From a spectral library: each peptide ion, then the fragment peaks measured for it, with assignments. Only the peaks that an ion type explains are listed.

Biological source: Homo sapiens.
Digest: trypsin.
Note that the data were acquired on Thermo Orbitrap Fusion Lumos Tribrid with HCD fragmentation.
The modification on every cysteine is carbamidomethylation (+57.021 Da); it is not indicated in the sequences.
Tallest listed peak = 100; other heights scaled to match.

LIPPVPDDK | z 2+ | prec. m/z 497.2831
84.081 = 31.74 <imm. K-NH3>;
86.096 = 100.00 <imm. L/I>;
129.102 = 31.83 <y1-H2O>;
130.086 = 16.50 <y1-NH3>;
147.113 = 20.76 <y1>;
199.180 = 20.20 <a2>;
262.139 = 19.20 <y2>;
294.182 = 5.51 <PPV internal>;
335.673 = 4.50 <y6^2>;
384.200 = 14.46 <y7^2>;
474.218 = 32.20 <y4>;
621.290 = 6.19 <PPVPDD internal>;
670.336 = 8.88 <y6>;
767.390 = 7.80 <y7>
Confidence: 0.99